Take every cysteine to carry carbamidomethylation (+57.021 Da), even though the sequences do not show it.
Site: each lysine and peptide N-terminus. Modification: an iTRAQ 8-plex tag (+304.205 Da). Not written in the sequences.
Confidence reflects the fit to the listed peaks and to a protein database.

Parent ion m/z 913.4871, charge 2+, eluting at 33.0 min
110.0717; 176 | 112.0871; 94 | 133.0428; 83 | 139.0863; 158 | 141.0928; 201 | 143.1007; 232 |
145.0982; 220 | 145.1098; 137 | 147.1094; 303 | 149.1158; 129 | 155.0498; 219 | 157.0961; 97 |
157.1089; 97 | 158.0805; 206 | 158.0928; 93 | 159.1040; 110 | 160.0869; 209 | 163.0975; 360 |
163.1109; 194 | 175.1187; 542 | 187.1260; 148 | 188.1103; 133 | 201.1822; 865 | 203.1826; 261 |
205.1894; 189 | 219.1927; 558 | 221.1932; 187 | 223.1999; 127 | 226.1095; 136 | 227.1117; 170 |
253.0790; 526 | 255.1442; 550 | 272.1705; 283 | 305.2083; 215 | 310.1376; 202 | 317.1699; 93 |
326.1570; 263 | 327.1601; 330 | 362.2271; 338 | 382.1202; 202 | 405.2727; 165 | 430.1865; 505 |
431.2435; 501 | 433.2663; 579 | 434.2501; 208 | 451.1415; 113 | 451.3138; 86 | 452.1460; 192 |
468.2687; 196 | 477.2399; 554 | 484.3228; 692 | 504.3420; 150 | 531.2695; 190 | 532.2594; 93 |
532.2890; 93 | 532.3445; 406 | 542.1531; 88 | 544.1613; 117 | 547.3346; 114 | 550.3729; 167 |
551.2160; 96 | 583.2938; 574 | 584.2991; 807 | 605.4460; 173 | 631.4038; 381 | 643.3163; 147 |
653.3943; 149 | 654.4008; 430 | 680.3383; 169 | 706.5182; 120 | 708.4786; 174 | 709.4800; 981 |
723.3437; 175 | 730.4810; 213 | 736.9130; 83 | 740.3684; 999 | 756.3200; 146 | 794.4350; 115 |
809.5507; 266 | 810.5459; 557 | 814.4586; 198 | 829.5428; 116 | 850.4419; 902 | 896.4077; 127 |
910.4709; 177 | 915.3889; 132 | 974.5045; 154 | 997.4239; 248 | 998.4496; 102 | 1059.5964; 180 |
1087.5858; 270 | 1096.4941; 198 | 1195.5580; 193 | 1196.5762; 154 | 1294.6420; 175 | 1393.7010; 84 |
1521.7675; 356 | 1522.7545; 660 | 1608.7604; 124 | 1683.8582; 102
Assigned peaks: imm. R-NH3 = 112.09; y1-H2O = 157.11; y1-NH3 = 158.09; y1 = 175.12; b1 = 362.23; a2 = 405.27; b2 = 433.27; y4 = 477.24; a3 = 504.34; b3 = 532.34; b4 = 631.40; b5 = 730.48; b6 = 829.54; y9 = 997.42; y10 = 1096.49; y11 = 1195.56; y12 = 1294.64; y13 = 1393.70
Proposed sequence: GAVVVVGANYDSNTR (0.99)
Modified residues: only the fixed ones; Molecular formula: C71[13C]7H128N23[15N]O26; Mass error: -2.2 ppm; Intensity explained: 18%; Backbone bonds with an ion: 8 of 14; Source protein: Peptidase M28 domain-containing protein (C7M84_012066, A0A423SZU1); Position in protein: 103-117; Species: Penaeus vannamei; Residues whose order the peaks leave open: G7-D11, S12-T14

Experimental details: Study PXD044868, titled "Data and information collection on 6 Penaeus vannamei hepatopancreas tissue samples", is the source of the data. Origin (species): Penaeus vannamei. Protein digestion was performed with trypsin. Measured on Q Exactive HF.